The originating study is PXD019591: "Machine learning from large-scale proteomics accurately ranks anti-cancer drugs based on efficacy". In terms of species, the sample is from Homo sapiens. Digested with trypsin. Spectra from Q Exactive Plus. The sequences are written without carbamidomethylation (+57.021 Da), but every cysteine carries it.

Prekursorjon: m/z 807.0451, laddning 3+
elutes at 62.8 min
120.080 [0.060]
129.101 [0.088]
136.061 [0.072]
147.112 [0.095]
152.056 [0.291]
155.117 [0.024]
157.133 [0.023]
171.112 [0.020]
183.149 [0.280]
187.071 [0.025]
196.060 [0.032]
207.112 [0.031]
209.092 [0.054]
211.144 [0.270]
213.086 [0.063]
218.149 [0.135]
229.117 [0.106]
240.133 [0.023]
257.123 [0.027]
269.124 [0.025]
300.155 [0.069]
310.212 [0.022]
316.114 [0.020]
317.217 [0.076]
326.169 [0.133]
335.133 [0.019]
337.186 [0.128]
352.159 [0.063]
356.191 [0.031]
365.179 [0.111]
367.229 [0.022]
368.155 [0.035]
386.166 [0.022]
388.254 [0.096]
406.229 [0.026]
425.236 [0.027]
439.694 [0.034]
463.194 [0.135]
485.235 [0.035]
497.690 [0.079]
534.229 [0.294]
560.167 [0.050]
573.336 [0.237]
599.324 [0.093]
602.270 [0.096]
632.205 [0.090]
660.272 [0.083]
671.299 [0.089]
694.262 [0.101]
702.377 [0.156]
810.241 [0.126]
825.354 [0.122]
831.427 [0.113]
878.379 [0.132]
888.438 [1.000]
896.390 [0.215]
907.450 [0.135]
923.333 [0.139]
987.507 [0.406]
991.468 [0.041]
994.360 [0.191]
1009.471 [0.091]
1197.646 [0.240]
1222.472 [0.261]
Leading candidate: EPGS(+79.97)QACLAIDPLVGEEGGAAVAK
Chance of being right: 99%
PTMs: phosphorylation on S4
Formula: C99H164N27O39PS
Error: -0.1 ppm
Cleavages seen: 13 of 23
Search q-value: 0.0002
Source protein: Interleukin-17 receptor A (IL17RA, Q96F46)
Residues: 626-649
Measured neutral mass: 2418.113 Da
Assignments:
- 129.101: y1-H2O
- 147.112: y1
- 171.112: int. AV
- 183.149: int. PL-CO
- 187.071: int. GE
- 209.092: b2-H2O
- 211.144: int. PL
- 213.086: int. DP
- 218.149: y2
- 229.117: int. ID
- 257.123: int. GGAA
- 300.155: int. AID
- 310.212: int. PLV
- 316.114: int. GEE
- 317.217: y3
- 326.169: int. IDP
- 388.254: y4
- 425.236: int. DPLV
- 573.336: y7
- 599.324: y13²⁺
- 632.205: b6-H2O
- 702.377: y8
- 810.241: b7
- 825.354: b8-H3PO4
- 831.427: y9
- 888.438: y10
- 896.390: b9-H3PO4
- 923.333: b8
- 987.507: y11
- 994.360: b9
- 1009.471: b10-H3PO4
- 1197.646: y13
- 1222.472: b11